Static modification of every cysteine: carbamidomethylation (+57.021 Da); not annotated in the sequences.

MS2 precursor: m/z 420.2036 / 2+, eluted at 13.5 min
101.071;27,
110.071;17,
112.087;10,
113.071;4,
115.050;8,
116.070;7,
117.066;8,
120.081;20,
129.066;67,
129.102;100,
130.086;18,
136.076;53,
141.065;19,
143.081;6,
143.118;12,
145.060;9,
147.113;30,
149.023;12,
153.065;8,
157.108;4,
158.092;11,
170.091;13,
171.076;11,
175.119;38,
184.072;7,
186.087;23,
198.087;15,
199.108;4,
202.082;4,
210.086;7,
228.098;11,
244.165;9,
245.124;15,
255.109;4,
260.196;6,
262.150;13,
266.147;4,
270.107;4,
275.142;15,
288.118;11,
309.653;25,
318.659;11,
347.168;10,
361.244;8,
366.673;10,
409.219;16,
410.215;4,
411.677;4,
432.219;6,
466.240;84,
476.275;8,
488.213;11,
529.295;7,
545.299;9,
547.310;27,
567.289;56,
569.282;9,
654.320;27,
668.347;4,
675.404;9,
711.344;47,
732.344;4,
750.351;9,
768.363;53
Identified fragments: 101.071 is a(2); 112.087 is Imm-R-NH3; 115.050 is internal GG; 117.066 is internal GS-CO; 120.081 is Imm-F; 129.066 is b(2); 145.060 is internal GS; 157.108 is y(1)-H2O; 158.092 is a(3); 175.119 is y(1); 184.072 is internal GGS-H2O; 186.087 is b(3); 202.082 is internal GGS; 245.124 is y(2)-NH3; 255.109 is b(4)-H2O; 262.150 is y(2); 275.142 is y(5)-H2O^2; 318.659 is y(6)-H2O^2; 347.168 is y(7)-H2O^2; 409.219 is y(3); 466.240 is y(4); 567.289 is y(5); 654.320 is y(6); 711.344 is y(7); 750.351 is y(8)-H2O; 768.363 is y(8)
Likeliest peptide: AGGSTGFSR, confident, 99%
Monoisotopic mass: 838.3933 Da; Error: -0.8 ppm; Residues whose order the peaks leave open: none

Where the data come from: Organism: Homo sapiens. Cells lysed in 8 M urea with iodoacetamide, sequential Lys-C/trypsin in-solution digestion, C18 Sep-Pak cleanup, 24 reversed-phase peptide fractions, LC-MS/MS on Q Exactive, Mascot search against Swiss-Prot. Experimental condition: run type: fraction series; strain: MHCC97H; material: cells; health: hepatocellular carcinoma; method: Q Exactive, data-dependent LC-MS/MS. The technique used to fragment the peptides was HCD.